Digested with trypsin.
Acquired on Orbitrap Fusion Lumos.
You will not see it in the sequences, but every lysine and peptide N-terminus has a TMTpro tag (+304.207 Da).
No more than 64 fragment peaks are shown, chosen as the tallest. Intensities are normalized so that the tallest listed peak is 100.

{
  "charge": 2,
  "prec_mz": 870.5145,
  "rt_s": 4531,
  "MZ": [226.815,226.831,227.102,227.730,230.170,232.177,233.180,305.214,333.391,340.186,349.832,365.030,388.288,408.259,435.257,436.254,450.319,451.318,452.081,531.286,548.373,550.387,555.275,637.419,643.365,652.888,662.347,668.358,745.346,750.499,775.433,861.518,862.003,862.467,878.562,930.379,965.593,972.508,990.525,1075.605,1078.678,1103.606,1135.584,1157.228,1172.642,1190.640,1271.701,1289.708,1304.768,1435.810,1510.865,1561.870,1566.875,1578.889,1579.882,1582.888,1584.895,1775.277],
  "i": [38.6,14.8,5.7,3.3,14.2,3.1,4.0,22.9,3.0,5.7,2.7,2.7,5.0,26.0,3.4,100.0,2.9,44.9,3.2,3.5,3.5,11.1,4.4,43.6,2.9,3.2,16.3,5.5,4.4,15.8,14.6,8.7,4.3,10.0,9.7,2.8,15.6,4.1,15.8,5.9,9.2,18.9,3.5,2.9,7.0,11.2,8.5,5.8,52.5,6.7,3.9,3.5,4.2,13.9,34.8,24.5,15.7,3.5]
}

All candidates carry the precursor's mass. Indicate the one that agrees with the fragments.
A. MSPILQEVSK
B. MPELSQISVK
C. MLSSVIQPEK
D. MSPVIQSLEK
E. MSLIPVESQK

Option B: MPELSQISVK. b and y ions matched to peaks: 7 for A, 17 for B, 5 for C, 5 for D and 5 for E.

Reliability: firm, 99%
Peak identities: 451.318 y1 | 550.387 y2 | 637.419 y3 | 750.499 y4 | 878.562 y5 | 965.593 y6 | 1078.678 y7 | 1304.768 y9 | 652.888 y9^2+ | 436.254 b1 | 662.347 b3 | 775.433 b4 | 862.467 b5 | 990.525 b6 | 1103.606 b7 | 1190.640 b8 | 1289.708 b9 | 972.508 b6-H2O | 1271.701 b9-H2O | 408.259 a1 | 1075.605 a7 | 862.003 precursor-NH3^2+ | 227.102 internal PE | 340.186 internal PEL | 555.275 internal PELSQ | 668.358 internal PELSQI | 305.214 whole tag